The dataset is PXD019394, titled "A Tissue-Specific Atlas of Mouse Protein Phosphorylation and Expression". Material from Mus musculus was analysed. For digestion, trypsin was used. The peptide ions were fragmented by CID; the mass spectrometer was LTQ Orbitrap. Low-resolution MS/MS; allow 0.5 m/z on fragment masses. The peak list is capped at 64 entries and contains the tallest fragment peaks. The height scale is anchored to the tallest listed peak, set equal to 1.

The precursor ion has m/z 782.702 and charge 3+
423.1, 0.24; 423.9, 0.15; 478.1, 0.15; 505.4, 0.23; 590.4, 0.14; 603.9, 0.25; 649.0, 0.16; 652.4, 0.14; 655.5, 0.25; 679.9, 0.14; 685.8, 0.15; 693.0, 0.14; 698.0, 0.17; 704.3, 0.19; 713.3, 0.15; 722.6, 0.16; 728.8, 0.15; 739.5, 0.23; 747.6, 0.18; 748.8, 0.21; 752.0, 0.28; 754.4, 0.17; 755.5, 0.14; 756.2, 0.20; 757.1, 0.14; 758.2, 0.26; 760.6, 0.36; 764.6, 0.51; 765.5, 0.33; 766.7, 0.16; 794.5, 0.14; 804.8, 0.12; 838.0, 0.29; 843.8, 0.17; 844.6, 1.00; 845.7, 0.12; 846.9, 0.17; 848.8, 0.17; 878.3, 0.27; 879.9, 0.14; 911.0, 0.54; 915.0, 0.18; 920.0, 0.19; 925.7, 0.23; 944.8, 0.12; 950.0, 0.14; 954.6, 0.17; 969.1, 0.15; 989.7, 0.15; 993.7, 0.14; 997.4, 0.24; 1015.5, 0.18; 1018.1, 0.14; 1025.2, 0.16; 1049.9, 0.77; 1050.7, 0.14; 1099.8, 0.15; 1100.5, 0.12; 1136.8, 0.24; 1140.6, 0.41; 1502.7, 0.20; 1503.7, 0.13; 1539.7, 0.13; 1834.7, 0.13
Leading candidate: DQGPEQWLWSFQPELGC(cam)LR [highly likely]
Backbone bonds with an ion: 6 of 18; Protein: Plexin-B1 (Plxnb1, Q8CJH3); Location: 517-535; Taxon: Mus musculus; Neutral mass: 2345.084 Da
What each peak is:
- 423.1: y7++
- 505.4: y4
- 603.9: y10++
- 655.5: b6
- 747.6: y6
- 752.0: b12++
- 844.6: y7
- 845.7: y7 iso1
- 846.9: y13++
- 950.0: b16++
- 954.6: b8 or y8-H2O
- 1140.6: b9
- 1502.7: b12
- 1503.7: b12 iso1